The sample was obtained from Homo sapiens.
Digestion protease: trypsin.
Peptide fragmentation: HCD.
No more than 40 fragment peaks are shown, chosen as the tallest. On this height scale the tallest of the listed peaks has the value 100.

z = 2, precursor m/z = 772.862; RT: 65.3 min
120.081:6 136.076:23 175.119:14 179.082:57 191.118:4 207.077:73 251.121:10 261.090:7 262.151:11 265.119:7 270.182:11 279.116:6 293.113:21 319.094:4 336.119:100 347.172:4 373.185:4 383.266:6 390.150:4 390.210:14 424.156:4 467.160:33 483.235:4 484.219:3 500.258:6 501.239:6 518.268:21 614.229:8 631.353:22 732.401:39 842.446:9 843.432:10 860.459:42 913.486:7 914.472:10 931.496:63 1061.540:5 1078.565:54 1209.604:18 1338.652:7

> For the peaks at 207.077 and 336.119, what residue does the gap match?
Difference 129.042, in line with glutamate (E) (residue mass 129.043).

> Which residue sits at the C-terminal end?
Arginine, R.

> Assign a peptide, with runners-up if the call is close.
[Carbamyl]-YEMFAQTLQQSR [confident, 99%]

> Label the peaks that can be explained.
120.081 = imm(F) | 136.076 = imm(Y) | 175.119 = y(1) | 179.082 = a(1) | 207.077 = b(1) | 251.121 = internal-MF-CO | 261.090 = internal-EM | 262.151 = y(2) | 279.116 = internal-MF | 336.119 = b(2) | 347.172 = internal-FAQ | 373.185 = y(3)-NH3 | 390.210 = y(3) | 467.160 = b(3) | 500.258 = y(4)-H2O | 501.239 = y(4)-NH3 | 518.268 = y(4) | 614.229 = b(4) | 631.353 = y(5) | 732.401 = y(6) | 842.446 = y(7)-H2O | 843.432 = y(7)-NH3 | 860.459 = y(7) | 913.486 = y(8)-H2O | 914.472 = y(8)-NH3 | 931.496 = y(8) | 1061.540 = y(9)-NH3 | 1078.565 = y(9) | 1209.604 = y(10) | 1338.652 = y(11)

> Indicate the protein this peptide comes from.
Transitional endoplasmic reticulum ATPase (VCP, P55072), residues 755 to 766.

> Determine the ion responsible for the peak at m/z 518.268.
m/z 518.268 is assigned as y(4), that is, the last 4 residues (QQSR), charge 1+.

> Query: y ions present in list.
y1, y2, y3, y4, y5, y6, y7, y8, y9, y10 and y11.